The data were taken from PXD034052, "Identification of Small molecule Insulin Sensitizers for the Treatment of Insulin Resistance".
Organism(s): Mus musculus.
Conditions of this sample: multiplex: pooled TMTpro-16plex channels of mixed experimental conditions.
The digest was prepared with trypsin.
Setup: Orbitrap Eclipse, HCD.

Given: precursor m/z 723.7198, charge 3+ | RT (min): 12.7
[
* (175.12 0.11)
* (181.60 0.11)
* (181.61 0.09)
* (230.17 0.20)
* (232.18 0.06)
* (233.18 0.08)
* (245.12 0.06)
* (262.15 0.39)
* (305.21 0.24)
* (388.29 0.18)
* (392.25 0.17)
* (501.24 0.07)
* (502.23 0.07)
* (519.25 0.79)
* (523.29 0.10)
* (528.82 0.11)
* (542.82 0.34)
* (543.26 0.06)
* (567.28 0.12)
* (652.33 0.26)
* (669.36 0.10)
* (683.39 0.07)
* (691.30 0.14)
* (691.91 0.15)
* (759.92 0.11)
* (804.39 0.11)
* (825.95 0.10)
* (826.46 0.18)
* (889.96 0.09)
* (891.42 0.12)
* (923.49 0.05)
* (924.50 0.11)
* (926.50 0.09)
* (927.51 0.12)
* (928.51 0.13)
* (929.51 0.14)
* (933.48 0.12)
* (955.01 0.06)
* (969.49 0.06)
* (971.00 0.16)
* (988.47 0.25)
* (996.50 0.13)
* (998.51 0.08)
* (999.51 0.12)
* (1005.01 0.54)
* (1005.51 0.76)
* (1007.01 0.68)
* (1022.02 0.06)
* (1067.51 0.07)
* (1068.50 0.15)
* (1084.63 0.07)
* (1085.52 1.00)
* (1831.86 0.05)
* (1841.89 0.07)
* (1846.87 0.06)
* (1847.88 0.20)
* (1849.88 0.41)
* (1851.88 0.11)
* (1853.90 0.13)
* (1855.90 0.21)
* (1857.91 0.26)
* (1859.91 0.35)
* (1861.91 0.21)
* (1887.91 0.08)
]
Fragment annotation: y1 175.12, y2 262.15, y4 519.25, y6 691.30, y7 804.39, y8 891.42, y9 988.47, y10 1085.52, y10^2 543.26, b1 392.25, b2 523.29, b3 652.33, b4 1084.63, b4^2 542.82, b7^2 683.39, b10^2 825.95, y2-NH3 245.12, y4-H2O 501.24, y4-NH3 502.23, y10-H2O 1067.51, y10-NH3 1068.50, internal PPSLGD 567.28, intact tag 305.21, b10^2+i 826.46
Putative IDs: {"[TMTpro]-SMEK[TMTpro]PPSLGDQESR": 0.99}
Modifications: a TMTpro tag on the N-terminus and a TMTpro tag on K4 | Share of listed intensity explained: 43% | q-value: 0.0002 | Protein: Sperm-associated antigen 7 (Spag7, Q7TNE3) | Order taken from the database: G9-D10, Q11-E12